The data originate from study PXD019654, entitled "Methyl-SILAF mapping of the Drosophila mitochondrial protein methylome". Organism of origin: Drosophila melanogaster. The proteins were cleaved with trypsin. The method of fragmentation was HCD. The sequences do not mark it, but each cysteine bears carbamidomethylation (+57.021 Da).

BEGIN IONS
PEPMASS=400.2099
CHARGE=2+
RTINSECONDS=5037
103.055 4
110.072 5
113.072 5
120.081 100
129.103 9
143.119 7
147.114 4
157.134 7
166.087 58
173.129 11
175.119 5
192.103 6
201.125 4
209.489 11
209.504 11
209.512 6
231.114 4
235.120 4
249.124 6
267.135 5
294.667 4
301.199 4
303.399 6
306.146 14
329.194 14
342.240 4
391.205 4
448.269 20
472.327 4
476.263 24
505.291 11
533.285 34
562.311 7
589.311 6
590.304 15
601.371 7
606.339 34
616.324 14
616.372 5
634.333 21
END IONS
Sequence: RTAFGTF (confidence 0.90)
Theoretical neutral mass: 798.4024 Da
Mass error: +3.5 ppm
Matched intensity: 70%
Cleavages seen: 4 of 6
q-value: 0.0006
Precursor neutral mass: 798.405 Da
Termini: one end was not made by the enzyme
Fragment ions:
166.087: y1
267.135: y2
329.194: b3
476.263: b4
533.285: b5
634.333: b6
249.124: y2-H2O
306.146: y3-H2O
616.324: b6-H2O
301.199: a3
448.269: a4
505.291: a5
606.339: a6
391.205: precursor-H2O^2
120.081: imm. F